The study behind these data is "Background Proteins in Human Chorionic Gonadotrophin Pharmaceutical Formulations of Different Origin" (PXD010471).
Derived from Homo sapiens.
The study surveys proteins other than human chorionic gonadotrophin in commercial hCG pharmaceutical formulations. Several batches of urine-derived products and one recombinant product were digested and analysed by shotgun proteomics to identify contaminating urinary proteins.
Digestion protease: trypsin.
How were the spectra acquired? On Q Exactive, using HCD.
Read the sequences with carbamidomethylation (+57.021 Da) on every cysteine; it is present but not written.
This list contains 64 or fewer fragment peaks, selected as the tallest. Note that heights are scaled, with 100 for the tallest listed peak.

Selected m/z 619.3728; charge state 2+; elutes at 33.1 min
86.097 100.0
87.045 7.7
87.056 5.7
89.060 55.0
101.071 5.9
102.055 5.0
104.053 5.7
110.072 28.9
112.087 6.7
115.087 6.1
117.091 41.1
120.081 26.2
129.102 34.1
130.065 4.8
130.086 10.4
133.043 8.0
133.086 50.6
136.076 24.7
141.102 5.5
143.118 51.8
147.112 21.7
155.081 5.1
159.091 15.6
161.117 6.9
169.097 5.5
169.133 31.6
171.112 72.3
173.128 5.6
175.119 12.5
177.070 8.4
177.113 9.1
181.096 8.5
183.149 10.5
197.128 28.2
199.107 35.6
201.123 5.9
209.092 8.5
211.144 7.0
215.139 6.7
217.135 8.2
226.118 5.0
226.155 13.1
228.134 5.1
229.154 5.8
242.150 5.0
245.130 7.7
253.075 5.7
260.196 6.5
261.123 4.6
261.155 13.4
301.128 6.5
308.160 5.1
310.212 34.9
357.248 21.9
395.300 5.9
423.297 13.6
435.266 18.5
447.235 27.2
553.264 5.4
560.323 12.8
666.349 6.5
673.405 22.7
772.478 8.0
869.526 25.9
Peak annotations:
y1 +K: 147.11
y2 +N: 261.16
y3 +W: 447.24
y4 +I: 560.32
y5 +L: 673.41
y6 +V: 772.48
y7 +P: 869.53
y7++: 435.27
b2 +GI: 171.11
y1-H2O: 129.10
y1-NH3: 130.09
a2: 143.12
internal PVL: 310.21
internal PVLI: 423.30
imm. L/I: 86.10
imm. N: 87.06
imm. W: 159.09
Candidates: {"GIPTPVLIWNK": "confident"}
Formula: C60H96N14O14
Intensity explained: 45%
Bonds covered: 8 of 10
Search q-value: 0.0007
Protein match: Insulin-like growth factor-binding protein 7 (IGFBP7, Q16270)
Position in protein: 185-195
Taxon: Homo sapiens
Precursor neutral mass: 1236.731 Da